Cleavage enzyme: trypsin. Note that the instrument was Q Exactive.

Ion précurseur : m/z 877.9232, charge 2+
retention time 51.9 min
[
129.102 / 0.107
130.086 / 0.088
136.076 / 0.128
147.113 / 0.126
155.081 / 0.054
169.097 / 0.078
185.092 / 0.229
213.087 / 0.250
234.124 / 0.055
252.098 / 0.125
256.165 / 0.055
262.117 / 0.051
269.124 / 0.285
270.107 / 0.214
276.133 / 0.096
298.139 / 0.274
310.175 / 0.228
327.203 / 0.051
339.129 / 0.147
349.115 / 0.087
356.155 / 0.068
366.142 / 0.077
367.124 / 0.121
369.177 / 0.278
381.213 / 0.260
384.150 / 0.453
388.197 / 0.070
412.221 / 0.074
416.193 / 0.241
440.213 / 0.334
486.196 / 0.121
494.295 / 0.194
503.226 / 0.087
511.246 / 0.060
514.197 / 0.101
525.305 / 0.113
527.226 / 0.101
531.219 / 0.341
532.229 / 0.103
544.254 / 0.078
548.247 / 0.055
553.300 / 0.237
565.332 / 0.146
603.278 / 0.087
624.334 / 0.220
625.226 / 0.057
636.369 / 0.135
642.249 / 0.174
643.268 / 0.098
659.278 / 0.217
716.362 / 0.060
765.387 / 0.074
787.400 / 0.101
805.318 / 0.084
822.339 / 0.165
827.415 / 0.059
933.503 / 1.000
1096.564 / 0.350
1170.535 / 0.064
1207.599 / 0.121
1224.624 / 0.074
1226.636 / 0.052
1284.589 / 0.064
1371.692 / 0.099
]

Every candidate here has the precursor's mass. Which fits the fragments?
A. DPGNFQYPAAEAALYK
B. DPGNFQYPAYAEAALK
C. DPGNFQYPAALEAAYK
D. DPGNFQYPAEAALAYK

D = DPGNFQYPAEAALAYK.

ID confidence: confident, 99%
What each peak is:
- 147.113: y1+
- 310.175: y2+
- 381.213: y3+
- 494.295: y4+
- 565.332: y5+
- 636.369: y6+
- 933.503: y9+
- 1096.564: y10+
- 1224.624: y11+
- 1371.692: y12+
- 213.087: b2+
- 270.107: b3+
- 384.150: b4+
- 531.219: b5+
- 659.278: b6+
- 822.339: b7+
- 129.102: y1-H2O+
- 130.086: y1-NH3+
- 1207.599: y11-NH3+
- 252.098: b3-H2O+
- 366.142: b4-H2O+
- 367.124: b4-NH3+
- 514.197: b5-NH3+
- 642.249: b6-NH3+
- 805.318: b7-NH3+
- 185.092: a2+
- 356.155: a4+
- 503.226: a5+
- 155.081: int PG
- 169.097: int PA
- 234.124: int NF-CO
- 256.165: int AAL
- 262.117: int NF
- 269.124: int PGN
- 276.133: int FQ
- 298.139: int PAE
- 327.203: int AALA
- 369.177: int PAEA
- 416.193: int PGNF
- 440.213: int PAEAA
- 544.254: int PGNFQ
- 553.300: int PAEAAL
- 136.076: Imm-Y